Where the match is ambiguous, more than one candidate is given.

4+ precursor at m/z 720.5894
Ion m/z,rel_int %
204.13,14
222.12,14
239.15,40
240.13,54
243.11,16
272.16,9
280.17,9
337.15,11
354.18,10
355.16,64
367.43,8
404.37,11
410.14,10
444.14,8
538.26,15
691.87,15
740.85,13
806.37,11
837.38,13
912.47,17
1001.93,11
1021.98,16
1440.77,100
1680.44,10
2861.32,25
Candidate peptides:
1) QKDPSLAVEYHMHADNMFARPPTSH - 60%
2) anything else - 40%
Observed mass: 2878.328 Da
Fragment assignments:
ion	m/z
y2	243.11
y5	538.26
y8	912.47
y13++	740.85
y14++	806.37
b2-H2O	239.15
b2-NH3	240.13
b3-H2O	354.18
b3-NH3	355.16
internal-SLA	272.16

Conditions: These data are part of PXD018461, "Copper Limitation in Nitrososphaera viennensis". The sample derives from Nitrososphaera viennensis EN76. The sample: strain: EN76; material: cells; treatment: copper limitation (TETA chelator); time: 13 days; extract: TRIzol protein extract. Enzymatic digestion was performed using trypsin. Tandem mass spectra were obtained on Q Exactive Plus. Where isotope peaks gave a fragment's charge, it was converted to its singly charged m/z.